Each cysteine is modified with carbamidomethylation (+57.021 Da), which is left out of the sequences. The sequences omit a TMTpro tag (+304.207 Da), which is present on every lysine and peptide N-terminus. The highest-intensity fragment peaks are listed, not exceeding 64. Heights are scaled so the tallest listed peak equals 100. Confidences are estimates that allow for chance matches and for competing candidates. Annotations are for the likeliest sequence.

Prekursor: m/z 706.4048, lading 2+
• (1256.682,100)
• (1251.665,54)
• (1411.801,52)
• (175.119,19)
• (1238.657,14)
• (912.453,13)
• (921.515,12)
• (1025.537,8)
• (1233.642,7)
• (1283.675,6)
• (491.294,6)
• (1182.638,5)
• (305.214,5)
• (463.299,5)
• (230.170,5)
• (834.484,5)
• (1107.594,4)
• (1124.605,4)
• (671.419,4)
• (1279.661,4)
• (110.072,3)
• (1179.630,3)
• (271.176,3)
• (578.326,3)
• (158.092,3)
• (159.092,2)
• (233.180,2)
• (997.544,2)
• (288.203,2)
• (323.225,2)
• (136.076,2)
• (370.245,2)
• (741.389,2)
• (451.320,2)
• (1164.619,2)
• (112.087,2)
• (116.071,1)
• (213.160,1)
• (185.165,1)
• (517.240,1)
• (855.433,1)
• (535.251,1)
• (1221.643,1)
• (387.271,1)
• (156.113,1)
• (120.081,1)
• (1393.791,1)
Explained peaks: 175.119 -> y1; 288.203 -> y2; 387.271 -> y3; 671.419 -> y7; 834.484 -> y8; 921.515 -> y9; 491.294 -> b1; 578.326 -> b2; 741.389 -> b3; 855.433 -> b5; 912.453 -> b6; 1025.537 -> b7; 1124.605 -> b8; 158.092 -> y1-NH3; 271.176 -> y2-NH3; 370.245 -> y3-NH3; 463.299 -> a1; 997.544 -> a7; 1411.801 -> prec; 112.087 -> R-NH3 immonium; 136.076 -> Y immonium; 159.092 -> W immonium; 305.214 -> whole tag
Likeliest peptide: WSYGGGIVLR
Probability: 99%
Modified residues: only the fixed ones
Theoretical neutral mass: 1410.7944 Da
Mass error: +0.4 ppm
Bond coverage: 8 of 9
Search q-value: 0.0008
Protein's organism: Python bivittatus
Observed mass: 1410.795 Da
Residues the ladder does not order: none

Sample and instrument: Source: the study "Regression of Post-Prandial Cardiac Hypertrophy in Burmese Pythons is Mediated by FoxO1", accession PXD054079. Organism of origin: Python bivittatus. The sample: material: heart ventricle tissue; mixed: pooled feeding timepoints (TMT multiplex). The peptides result from digestion with trypsin. Acquisition was done on Q Exactive HF-X. Where isotope peaks gave a fragment's charge, it was converted to its singly charged m/z.